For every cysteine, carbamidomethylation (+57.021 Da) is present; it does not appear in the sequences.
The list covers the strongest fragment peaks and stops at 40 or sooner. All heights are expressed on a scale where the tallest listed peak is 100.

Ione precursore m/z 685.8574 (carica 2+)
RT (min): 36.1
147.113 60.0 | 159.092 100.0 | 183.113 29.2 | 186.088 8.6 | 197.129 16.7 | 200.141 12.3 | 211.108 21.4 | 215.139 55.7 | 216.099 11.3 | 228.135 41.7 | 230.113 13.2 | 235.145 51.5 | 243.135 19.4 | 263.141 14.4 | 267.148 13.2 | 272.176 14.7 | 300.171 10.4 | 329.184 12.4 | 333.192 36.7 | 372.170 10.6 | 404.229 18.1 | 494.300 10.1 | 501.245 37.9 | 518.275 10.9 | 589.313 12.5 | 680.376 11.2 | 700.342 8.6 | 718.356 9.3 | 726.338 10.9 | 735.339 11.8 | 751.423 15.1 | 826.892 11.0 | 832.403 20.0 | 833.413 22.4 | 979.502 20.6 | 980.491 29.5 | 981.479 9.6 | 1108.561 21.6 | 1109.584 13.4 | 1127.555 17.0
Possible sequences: {"VYEDIAWTFVK": 0.99}
Molecular formula: C67H95N13O18
Monoisotopic mass: 1369.6918 Da
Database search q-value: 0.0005
Measured neutral mass: 1369.700 Da
Order not shown by the fragments: V1-Y2, E3-I5, T8-V10
Explained peaks: 147.113 is y1 | 159.092 is W immonium | 235.145 is a2 | 263.141 is b2 | 494.300 is y4 | 680.376 is y5 | 751.423 is y6 | 1108.561 is y9

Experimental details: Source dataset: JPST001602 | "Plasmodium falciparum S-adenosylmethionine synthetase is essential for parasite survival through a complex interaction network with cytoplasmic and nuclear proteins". Conditions of this sample: organism: Plasmodium falciparum; strain: NF54; extract: streptavidin pull-down of biotinylated proteins; method: nanoLC-MS/MS Orbitrap Exploris 480 DDA positive mode. Digest: trypsin. Fragmented using HCD.